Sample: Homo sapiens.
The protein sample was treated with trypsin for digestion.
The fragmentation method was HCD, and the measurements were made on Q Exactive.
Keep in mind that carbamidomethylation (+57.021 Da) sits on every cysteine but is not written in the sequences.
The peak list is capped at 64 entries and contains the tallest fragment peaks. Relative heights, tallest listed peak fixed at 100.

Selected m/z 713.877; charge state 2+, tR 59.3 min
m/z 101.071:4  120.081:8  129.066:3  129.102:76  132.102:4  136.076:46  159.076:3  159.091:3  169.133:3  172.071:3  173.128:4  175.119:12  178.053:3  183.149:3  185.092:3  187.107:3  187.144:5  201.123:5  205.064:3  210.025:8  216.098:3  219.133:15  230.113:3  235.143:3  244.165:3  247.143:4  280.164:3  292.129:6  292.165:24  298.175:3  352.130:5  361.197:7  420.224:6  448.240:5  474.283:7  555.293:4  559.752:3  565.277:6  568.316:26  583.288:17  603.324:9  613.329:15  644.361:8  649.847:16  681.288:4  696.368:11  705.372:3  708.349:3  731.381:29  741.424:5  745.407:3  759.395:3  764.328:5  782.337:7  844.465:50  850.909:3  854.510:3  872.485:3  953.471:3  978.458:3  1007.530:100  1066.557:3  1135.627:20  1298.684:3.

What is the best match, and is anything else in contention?
GAYKYIQELWR
Assignment confidence: firm, 99%

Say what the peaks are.
1007.53 -> y7+; 844.47 -> y6+; 136.08 -> immonium Y; 731.38 -> y5+; 568.32 -> y8++; 292.17 -> YK internal; 1135.63 -> y8+; 583.29 -> b5+; 649.85 -> y9++; 175.12 -> y1+; 696.37 -> b6+; 603.32 -> y4+; 361.20 -> y2+; 474.28 -> y3+; 292.13 -> b3+; 420.22 -> b4+; 565.28 -> b5-H2O+; 101.07 -> a2+; 555.29 -> a5+; 1066.56 -> b9+; 953.47 -> b8+; 129.07 -> b2+; 159.09 -> immonium W; 1298.68 -> y9+

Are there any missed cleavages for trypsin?
Yes: after K4 (1 in all).

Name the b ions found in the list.
b2, b3, b4, b5, b6, b8 and b9.

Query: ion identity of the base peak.
The signal at m/z 1007.530 is annotated y7+: the last 7 residues (YIQELWR), charge 1+.

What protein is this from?
Large ribosomal subunit protein eL15 (RPL15, P61313), residues 2 to 12.